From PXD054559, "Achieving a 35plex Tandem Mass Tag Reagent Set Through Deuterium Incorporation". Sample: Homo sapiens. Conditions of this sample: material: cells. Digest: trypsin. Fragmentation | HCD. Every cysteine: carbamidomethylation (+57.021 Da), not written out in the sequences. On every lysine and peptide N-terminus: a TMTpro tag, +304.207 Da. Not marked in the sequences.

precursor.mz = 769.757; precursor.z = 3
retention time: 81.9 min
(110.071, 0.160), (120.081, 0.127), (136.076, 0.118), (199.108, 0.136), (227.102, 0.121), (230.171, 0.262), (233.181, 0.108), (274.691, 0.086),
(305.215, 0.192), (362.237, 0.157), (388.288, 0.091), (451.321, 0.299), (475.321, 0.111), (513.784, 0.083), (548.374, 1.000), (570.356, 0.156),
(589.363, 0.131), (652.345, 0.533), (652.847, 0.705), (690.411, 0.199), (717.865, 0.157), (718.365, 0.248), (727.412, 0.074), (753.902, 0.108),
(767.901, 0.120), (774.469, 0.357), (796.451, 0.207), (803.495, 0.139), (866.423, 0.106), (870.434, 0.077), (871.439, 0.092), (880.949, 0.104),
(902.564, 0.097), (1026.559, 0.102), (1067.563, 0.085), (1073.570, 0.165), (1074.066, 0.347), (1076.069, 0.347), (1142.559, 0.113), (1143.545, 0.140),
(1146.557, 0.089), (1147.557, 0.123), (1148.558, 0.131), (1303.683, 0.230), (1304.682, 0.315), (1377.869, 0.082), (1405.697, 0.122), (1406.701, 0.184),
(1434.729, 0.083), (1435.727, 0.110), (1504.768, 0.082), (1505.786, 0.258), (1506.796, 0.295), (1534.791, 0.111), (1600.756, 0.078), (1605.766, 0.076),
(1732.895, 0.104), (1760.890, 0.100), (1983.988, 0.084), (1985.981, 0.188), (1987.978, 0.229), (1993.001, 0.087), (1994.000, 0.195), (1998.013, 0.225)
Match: GINTLVTYDMVPEPK plus a sodium ion in place of a proton (+21.982 Da), site not determined
Probability: 90%
Other possibilities: nothing close
Observed mass: 2306.249 Da
Fragment annotation: imm Y 136.076, y2²⁺ 274.691, cleaved tag 305.215, b1 362.237, y1 451.321, b2 475.321, y2 548.374, b3 589.363, b4 690.411, y4 774.469, b5 803.495, b6 902.564, b9 1303.683, b9 isotope 1304.682, y9 1405.697, y9 isotope 1406.701, b10 1434.729, b10 isotope 1435.727, y10 1504.768